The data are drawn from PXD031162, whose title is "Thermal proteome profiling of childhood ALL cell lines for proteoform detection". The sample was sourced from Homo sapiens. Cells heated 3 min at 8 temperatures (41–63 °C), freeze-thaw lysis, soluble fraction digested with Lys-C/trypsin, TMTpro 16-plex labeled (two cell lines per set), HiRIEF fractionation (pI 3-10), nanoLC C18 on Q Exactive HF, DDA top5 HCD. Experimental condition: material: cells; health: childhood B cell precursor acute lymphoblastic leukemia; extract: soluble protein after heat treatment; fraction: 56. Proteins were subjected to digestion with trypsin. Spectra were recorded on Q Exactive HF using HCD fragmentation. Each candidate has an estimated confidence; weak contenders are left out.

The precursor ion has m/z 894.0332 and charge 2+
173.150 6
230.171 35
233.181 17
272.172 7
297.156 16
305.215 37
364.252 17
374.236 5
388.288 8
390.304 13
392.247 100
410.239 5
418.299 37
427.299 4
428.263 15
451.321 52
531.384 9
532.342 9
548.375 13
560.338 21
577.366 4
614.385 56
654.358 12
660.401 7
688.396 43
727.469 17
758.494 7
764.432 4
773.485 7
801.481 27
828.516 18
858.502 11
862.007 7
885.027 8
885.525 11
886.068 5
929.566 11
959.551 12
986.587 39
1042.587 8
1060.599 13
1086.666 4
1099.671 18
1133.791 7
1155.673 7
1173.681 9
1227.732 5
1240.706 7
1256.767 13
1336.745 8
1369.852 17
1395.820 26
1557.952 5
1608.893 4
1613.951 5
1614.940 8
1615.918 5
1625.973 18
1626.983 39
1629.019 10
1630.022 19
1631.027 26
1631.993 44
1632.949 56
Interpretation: [TMTpro]-SPAQLGTTIYK[TMTpro], confident, 99%
Chemical formula: C69[13C]14H137N15[15N]4O23 | Calculated monoisotopic mass: 1786.0486 Da | Intensity explained: 55% | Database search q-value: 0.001 | Protein: Succinate--CoA ligase [ADP/GDP-forming] subunit alpha, mitochondrial (SUCLG1, P53597) | Protein positions: 328-338 | Organism: Homo sapiens | Measured neutral mass: 1786.052 Da | Order not shown by the fragments: P2-A3
Annotation: 297.156 internal-PAQ, 305.215 cleaved tag, 364.252 a(1), 392.247 b(1), 410.239 internal-PAQL, 451.321 y(1), 532.342 a(3), 560.338 b(3), 614.385 y(2), 660.401 a(4), 688.396 b(4), 727.469 y(3), 773.485 a(5), 801.481 b(5), 828.516 y(4), 858.502 b(6), 885.027 prec-H2O++, 885.525 prec-NH3++, 929.566 y(5), 959.551 b(7), 986.587 y(6), 1042.587 b(8)-H2O, 1060.599 b(8), 1099.671 y(7), 1155.673 b(9)-H2O, 1173.681 b(9), 1227.732 y(8), 1336.745 b(10), 1395.820 y(10)